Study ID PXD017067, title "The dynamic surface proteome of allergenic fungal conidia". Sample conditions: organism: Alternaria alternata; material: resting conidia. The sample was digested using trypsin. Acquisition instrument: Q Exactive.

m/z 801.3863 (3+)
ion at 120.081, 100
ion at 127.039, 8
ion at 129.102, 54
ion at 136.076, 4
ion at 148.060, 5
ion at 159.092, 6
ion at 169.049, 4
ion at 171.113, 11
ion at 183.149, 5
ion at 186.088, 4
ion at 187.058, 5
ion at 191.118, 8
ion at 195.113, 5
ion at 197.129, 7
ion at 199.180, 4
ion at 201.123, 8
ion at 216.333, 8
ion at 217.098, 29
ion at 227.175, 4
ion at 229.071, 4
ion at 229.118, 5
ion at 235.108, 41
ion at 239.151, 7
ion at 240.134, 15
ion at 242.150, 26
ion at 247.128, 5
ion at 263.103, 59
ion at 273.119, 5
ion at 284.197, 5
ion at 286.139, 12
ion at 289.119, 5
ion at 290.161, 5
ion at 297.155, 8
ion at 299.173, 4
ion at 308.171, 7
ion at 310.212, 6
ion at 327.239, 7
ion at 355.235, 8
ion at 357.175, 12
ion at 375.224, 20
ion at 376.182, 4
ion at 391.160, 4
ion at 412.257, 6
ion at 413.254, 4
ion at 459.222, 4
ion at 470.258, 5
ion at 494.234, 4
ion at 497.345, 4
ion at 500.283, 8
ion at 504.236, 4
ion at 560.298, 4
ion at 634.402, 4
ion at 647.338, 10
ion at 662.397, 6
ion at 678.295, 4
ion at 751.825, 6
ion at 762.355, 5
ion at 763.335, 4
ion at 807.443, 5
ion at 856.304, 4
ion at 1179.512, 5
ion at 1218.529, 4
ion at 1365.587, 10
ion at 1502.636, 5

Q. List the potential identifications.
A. FDLGALLGLHGESSQDDSGQKVE
Probability: 99%
Also possible: nothing close

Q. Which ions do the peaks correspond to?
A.
148.06  y1
247.13  y2
375.22  y3
560.30  y5
647.34  y6
762.36  y7
1179.51  y11
1365.59  y13
1502.64  y14
751.83  y14++
263.10  b2
376.18  b3
504.24  b5
229.12  y2-H2O
235.11  a2
171.11  int LG
186.09  int GQ
199.18  int LL-CO
227.18  int LL
242.15  int LGA
273.12  int SGQ
284.20  int LLG
286.14  int DLG
308.17  int GLH
355.24  int LGAL
357.18  int DLGA
120.08  immonium F

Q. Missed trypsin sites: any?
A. 1, after K21.